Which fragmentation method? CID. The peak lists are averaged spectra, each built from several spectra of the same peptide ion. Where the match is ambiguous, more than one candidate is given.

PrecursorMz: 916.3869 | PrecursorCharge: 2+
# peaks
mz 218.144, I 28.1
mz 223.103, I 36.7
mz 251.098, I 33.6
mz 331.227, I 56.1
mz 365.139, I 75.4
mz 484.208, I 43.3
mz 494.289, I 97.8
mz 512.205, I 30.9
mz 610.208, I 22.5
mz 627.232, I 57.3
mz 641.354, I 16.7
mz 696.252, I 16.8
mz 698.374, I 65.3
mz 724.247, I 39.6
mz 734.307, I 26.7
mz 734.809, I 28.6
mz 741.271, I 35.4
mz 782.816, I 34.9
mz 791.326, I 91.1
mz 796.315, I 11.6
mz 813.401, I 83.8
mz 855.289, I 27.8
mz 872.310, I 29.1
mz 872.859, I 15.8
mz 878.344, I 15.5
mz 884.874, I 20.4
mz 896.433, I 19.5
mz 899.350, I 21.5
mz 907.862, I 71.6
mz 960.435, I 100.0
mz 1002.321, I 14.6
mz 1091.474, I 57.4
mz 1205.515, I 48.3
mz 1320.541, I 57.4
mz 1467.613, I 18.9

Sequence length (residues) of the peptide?
Residues: 15.

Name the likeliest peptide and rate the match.
SYNFDNMM[Oxidation]DGFYIAK
Estimated confidence: very strong

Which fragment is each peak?
218.144 → y2
331.227 → y3
494.289 → y4
641.354 → y5
698.374 → y6
813.401 → y7
960.435 → y8
1091.474 → y9
1205.515 → y10
1320.541 → y11
1467.613 → y12
734.307 → y12++
791.326 → y13++
872.859 → y14++
251.098 → b2
365.139 → b3
512.205 → b4
627.232 → b5
741.271 → b6
872.310 → b7
896.433 → y8-CH4SO
782.816 → y13-NH3++
610.208 → b5-NH3
724.247 → b6-NH3
855.289 → b7-NH3
1002.321 → b8-NH3
223.103 → a2
484.208 → a4
907.862 → prec-NH3++
734.809 → y12++ M+1